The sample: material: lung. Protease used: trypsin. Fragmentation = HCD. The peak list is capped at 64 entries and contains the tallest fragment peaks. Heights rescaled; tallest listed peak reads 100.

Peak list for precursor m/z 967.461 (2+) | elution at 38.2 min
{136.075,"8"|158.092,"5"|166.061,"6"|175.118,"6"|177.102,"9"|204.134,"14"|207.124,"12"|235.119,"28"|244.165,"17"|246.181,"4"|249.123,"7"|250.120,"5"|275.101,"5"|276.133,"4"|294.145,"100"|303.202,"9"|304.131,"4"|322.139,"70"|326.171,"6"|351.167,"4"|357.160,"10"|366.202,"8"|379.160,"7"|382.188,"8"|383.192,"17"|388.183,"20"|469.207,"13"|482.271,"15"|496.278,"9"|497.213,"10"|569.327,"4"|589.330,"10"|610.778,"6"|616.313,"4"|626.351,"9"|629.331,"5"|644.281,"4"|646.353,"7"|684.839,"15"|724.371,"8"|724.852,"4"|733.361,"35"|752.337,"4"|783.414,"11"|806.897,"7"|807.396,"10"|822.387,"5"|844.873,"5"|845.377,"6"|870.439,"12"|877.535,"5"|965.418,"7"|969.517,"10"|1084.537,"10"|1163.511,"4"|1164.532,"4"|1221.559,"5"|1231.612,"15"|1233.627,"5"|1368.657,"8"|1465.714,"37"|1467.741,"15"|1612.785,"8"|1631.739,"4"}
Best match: (cam)-TYFPHFDVSHGSAQVKG
Match confidence: 0.65
Competing matches: none
Neutral mass: 1932.907 Da
Peak assignments: [(204.134, "y2"), (303.202, "y3"), (589.330, "y6"), (646.353, "y7"), (783.414, "y8"), (870.439, "y9"), (969.517, "y10"), (1084.537, "y11"), (1231.612, "y12"), (616.313, "y12(2+)"), (1368.657, "y13"), (684.839, "y13(2+)"), (1465.714, "y14"), (733.361, "y14(2+)"), (1612.785, "y15"), (806.897, "y15(2+)"), (322.139, "b2"), (469.207, "b3"), (965.418, "b7"), (752.337, "b13(2+)"), (1631.739, "b14"), (629.331, "y7-17"), (724.852, "y14-17(2+)"), (304.131, "b2-18"), (294.145, "a2"), (207.124, "int(PH-28)"), (235.119, "int(PH)"), (382.188, "int(FPH)"), (497.213, "int(PHFD)"), (136.075, "Y immonium"), (807.396, "y15(2+) isotope")]